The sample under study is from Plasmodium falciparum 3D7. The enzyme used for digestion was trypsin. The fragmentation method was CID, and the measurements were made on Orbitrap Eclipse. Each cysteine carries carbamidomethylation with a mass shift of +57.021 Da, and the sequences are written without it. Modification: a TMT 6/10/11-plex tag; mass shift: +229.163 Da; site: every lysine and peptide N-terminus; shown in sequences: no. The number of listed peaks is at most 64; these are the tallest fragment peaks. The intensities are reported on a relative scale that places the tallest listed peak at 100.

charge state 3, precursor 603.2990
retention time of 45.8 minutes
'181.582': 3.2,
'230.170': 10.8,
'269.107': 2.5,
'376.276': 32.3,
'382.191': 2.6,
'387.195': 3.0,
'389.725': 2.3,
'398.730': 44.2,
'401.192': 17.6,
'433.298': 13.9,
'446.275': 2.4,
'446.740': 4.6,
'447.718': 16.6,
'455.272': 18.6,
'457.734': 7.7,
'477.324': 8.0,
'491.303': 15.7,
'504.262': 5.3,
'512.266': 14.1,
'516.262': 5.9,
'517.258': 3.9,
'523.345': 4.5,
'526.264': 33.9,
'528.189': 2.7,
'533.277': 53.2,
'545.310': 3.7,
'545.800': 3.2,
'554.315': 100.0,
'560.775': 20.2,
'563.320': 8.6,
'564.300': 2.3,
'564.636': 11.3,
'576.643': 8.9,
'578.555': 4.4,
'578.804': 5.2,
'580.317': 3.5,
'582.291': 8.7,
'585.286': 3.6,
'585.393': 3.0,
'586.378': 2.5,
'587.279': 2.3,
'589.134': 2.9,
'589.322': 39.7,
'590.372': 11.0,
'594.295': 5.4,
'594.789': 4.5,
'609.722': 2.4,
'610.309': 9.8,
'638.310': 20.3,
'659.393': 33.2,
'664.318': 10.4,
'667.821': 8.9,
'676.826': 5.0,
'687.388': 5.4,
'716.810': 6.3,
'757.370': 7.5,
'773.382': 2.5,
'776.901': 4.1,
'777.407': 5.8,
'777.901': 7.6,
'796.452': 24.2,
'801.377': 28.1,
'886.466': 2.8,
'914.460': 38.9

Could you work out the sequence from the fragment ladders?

The precursor's neutral mass is 1806.875 Da, given m/z 603.2990 and charge 3+.

y series, read from the C-terminus, beginning at water plus a proton (19.018):
y1 376.276: +357.258 = K(+229.16)
y2 491.303: +115.027 = D
y3 590.372: +99.069 = V
y4 757.370: +166.998 = S(+79.97)
Subtract the last y ion from the whole peptide (MH+): 1050.51 = a gap of unknown composition

b series, read from the N-terminus, beginning at a proton (1.007):
b ion 533.277: +532.270 = a gap of unknown composition
b ion 664.318: +131.041 = M
b ion 801.377: +137.059 = H
b ion 914.460: +113.083 = L/I

From b 914.460, y 757.370 and the neutral mass: 137.06 = H

What the steps support is <532.270>MHLHS(ph)VDK; they leave the rest open. Each L may be isoleucine.

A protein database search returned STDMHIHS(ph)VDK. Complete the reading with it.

- (tmt)-STD: calculated 532.270, observed 532.270
The peptide's calculated mass is 1806.874 Da.

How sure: firm
Annotation:
230.170: whole tag
269.107: internal-MH
376.276: y1
382.191: internal-MHI
398.730: y5-H3PO4++
401.192: b5++
447.718: y5++
455.272: y6-H3PO4++
457.734: b6++
491.303: y2
504.262: y6++
517.258: b7-H2O++
526.264: b7++
533.277: b3
560.775: b8-H3PO4++
589.322: y8-H3PO4++
590.372: y3
610.309: b9-H3PO4++
638.310: y8++
659.393: y4-H3PO4
664.318: b4
667.821: b10-H3PO4++
716.810: b10++
757.370: y4
773.382: a5
796.452: y5-H3PO4
801.377: b5
886.466: a6
914.460: b6